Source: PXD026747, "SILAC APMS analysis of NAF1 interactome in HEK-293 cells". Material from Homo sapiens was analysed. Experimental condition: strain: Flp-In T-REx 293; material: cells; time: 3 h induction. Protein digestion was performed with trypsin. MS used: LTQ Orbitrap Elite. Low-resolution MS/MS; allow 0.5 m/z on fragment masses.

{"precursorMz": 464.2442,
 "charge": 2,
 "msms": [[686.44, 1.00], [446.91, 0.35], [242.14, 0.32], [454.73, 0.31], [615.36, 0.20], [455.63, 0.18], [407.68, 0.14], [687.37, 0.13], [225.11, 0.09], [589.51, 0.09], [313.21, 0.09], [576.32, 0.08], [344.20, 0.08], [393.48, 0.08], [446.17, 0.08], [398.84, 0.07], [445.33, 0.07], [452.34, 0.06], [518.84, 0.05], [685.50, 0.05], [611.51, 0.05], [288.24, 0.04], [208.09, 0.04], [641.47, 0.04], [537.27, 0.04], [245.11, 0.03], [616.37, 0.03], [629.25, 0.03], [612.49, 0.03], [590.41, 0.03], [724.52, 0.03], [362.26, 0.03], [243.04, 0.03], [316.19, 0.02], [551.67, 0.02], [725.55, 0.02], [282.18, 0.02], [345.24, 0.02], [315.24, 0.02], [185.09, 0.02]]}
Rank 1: LQAWM(ox)TR(+6), 98%
PTMs: oxidation on M5 and a heavy SILAC label on R7
Error: -0.1 ppm
Intensity explained: 50%
Cleavages seen: 4 of 6
From protein: Sorting nexin-9 (SNX9, Q9Y5X1)
Protein's organism: Homo sapiens
Residues the ladder does not order: W4-M5, T6-R7
Fragment assignments:
* 225.11 = b2-NH3+
* 242.14 = b2+
* 282.18 = y2+
* 313.21 = b3+
* 407.68 = y6++
* 615.36 = y4+
* 616.37 = y4+ isotope
* 629.25 = b5-NH3+
* 686.44 = y5+
* 687.37 = y5+ isotope